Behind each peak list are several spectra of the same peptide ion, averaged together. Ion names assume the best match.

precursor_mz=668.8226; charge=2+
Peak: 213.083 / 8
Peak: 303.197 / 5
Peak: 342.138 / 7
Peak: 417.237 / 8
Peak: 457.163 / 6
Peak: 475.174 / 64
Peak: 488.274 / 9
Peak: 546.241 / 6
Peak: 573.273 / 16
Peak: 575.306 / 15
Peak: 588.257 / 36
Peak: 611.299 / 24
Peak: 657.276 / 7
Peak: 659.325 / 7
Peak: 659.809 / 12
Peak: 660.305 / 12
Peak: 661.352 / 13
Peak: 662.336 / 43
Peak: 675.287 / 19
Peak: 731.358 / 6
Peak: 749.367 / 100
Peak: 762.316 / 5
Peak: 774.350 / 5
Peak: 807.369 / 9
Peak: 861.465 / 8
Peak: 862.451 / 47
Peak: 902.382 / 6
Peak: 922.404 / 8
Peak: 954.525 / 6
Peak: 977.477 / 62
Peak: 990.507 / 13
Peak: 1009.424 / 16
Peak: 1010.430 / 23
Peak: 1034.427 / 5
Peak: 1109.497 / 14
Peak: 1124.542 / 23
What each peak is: y3 = 303.20 | y4 = 417.24 | y5 = 488.27 | y6 = 575.31 | y7 = 662.34 | y8 = 749.37 | y9 = 862.45 | y10 = 977.48 | y11 = 1124.54 | y12++ = 611.30 | b2 = 213.08 | b4 = 475.17 | b5 = 588.26 | b6 = 675.29 | b7 = 762.32 | b10 = 1034.43 | y8-H2O = 731.36 | b3-H2O = 342.14 | b4-H2O = 457.16 | b6-H2O = 657.28 | b9-H2O = 902.38 | parent-H2O++ = 659.81 | parent-NH3++ = 660.31
Candidate: DPFDLSSSANVGK, very high
Molecular formula: C57H89N15O22 | Calculated mass: 1335.6307 Da | Stretches of unproven order: V11-K13

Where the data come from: The sample is from Zea mays. Fragmentation technique: CID.